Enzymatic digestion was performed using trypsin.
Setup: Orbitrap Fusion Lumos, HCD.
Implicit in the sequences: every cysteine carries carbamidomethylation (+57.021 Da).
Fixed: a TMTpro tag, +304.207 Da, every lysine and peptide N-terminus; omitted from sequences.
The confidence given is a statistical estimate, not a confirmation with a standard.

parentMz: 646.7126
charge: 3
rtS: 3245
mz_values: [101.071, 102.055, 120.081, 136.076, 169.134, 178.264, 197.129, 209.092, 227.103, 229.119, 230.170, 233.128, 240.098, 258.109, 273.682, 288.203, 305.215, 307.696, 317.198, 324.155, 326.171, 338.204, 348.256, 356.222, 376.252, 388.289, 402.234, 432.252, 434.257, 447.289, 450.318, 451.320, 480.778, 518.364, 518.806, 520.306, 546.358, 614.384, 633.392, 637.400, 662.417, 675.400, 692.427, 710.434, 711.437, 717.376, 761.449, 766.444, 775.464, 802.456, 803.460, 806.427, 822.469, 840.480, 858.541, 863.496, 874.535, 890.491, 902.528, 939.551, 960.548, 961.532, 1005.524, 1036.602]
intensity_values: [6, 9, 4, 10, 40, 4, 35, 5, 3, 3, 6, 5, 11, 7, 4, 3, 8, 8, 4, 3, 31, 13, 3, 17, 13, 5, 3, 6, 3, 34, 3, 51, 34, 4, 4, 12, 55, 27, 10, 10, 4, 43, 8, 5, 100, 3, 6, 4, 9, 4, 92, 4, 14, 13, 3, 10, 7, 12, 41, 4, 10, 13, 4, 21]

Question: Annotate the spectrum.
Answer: 451.320 [y1 +K], 614.384 [y2 +Y], 307.696 [y2^2+], 711.437 [y3 +P], 356.222 [y3^2+], 840.480 [y4 +E], 939.551 [y5 +V], 1036.602 [y6 +P], 518.806 [y6^2+], 376.252 [b1 +A], 447.289 [b2 +A], 546.358 [b3 +V], 675.400 [b4 +E], 803.460 [b5 +Q], 902.528 [b6 +V], 822.469 [y4-H2O], 348.256 [a1], 518.364 [a3], 775.464 [a5], 874.535 [a6], 169.134 [int VP-CO], 197.129 [int VP], 209.092 [int EP-H2O], 227.103 [int EP], 229.119 [int VE], 240.098 [int EQ-H2O], 258.109 [int EQ], 326.171 [int PVE], 101.071 [Q immonium], 102.055 [E immonium], 136.076 [Y immonium], 305.215 [tag ion]

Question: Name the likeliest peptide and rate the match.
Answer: {"AAVEQVPVEPYK": 0.99}